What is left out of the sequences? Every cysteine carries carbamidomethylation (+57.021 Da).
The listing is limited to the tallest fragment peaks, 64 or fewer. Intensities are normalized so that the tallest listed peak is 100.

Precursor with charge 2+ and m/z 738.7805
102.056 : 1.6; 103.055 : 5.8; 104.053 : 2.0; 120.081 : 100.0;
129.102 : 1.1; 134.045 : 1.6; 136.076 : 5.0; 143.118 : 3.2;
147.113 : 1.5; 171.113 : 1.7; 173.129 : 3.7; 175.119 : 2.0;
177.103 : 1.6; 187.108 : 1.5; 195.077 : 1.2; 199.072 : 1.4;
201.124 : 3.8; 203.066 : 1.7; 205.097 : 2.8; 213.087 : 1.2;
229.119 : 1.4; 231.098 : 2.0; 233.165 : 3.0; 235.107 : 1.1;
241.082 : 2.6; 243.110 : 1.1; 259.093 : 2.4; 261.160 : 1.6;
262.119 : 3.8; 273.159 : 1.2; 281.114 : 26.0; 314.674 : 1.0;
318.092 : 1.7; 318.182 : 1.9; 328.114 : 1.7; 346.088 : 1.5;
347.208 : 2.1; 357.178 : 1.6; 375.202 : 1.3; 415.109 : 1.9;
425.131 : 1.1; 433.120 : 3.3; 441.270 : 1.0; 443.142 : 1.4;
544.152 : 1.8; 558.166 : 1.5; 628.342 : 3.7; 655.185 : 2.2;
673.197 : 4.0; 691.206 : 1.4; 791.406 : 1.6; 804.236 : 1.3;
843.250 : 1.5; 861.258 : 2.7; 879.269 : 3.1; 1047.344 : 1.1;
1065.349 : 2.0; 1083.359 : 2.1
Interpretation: EESDDDMGFGLFD [99%]
PTMs: none | Calculated monoisotopic mass: 1475.5399 Da | Precursor mass error: +4.5 ppm | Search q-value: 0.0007 | Residues the ladder does not order: S3-D6, M7-G8, F9-G10
Ions assigned:
- y(1), 134.045
- y(2), 281.114
- b(2), 259.093
- b(6), 691.206
- b(8), 879.269
- b(10), 1083.359
- b(2)-H2O, 241.082
- b(3)-H2O, 328.114
- b(4)-H2O, 443.142
- b(5)-H2O, 558.166
- b(6)-H2O, 673.197
- b(7)-H2O, 804.236
- b(8)-H2O, 861.258
- b(10)-H2O, 1065.349
- a(1), 102.056
- a(2), 231.098
- internal GL-CO, 143.118
- internal GL, 171.113
- internal GF-CO, 177.103
- internal SD, 203.066
- internal GF, 205.097
- internal LF-CO, 233.165
- internal LF, 261.160
- internal GFG, 262.119
- internal SDD, 318.092
- internal FGL, 318.182
- internal DDD, 346.088
- internal GFGL, 375.202
- internal SDDD, 433.120
- imm(M), 104.053
- imm(F), 120.081

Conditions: Enzyme: trypsin. Fragmentation method: HCD.